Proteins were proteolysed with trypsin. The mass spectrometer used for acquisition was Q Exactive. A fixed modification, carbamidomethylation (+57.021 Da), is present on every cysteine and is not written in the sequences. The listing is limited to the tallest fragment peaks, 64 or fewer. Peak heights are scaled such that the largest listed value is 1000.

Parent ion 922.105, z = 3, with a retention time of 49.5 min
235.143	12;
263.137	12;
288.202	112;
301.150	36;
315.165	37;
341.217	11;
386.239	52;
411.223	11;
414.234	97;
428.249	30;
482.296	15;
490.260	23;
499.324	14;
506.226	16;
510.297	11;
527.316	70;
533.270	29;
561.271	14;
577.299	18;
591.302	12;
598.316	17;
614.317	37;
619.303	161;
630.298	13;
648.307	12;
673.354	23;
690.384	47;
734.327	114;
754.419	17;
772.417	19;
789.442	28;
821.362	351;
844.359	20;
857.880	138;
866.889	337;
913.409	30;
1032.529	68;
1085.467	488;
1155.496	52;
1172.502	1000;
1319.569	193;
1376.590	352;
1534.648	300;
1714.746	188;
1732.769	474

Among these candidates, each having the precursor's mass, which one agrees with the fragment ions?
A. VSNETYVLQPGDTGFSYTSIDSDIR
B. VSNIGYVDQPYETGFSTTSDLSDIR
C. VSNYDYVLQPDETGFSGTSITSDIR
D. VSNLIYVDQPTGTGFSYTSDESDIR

D
The b and y ion matches total 3 for A, 4 for B, 4 for C and 18 for D.

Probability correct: 0.99
Assignments: 1172.502 y10 | 1085.467 y9 | 1732.769 y16 | 1376.590 y12 | 821.362 y7 | 866.889 y16^2 | 1534.648 y14 | 1319.569 y11 | 1714.746 y16-H2O | 619.303 y5 | 857.880 y16-H2O^2 | 734.327 y6 | 288.202 y2 | 414.234 b4 | 527.316 b5 | 1032.529 b9 | 386.239 a4 | 690.384 b6 | 315.165 internal SNL | 301.150 b3 | 428.249 internal SNLI | 789.442 b7 | 673.354 b6-NH3 | 490.260 y4 | 772.417 b7-NH3 | 506.226 internal YVDQ | 499.324 a5 | 263.137 internal YV | 235.143 internal YV-CO | 341.217 internal NLI